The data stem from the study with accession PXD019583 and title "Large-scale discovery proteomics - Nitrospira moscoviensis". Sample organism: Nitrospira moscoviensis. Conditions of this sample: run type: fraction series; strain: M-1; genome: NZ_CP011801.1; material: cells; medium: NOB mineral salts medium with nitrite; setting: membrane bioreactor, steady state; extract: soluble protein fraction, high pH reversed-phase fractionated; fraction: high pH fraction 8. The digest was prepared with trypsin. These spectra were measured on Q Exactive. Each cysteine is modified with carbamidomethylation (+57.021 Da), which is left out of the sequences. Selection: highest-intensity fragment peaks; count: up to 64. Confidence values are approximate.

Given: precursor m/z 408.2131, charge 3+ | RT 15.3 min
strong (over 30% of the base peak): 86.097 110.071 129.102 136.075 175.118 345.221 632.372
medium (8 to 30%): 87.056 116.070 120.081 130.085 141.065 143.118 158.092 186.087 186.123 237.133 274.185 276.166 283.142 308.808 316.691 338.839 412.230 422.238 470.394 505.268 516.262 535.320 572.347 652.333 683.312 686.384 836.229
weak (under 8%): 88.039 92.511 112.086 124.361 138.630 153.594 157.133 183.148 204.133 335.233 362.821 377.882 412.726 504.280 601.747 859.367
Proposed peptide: NADVHNGGIAVR
Estimated confidence: 99%
Runners-up: -
Modified residues: none
Intensity explained: 37%
Bonds covered: 7 of 11
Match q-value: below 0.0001
Peak assignments: Imm-L/I 86.097; a1 87.056; Imm-D 88.039; Imm-H 110.071; Imm-R-NH3 112.086; a2 158.092; y1 175.118; b2 186.087; y2 274.185; y3 345.221; y8^2+ 412.230; y6 572.347; y7 686.384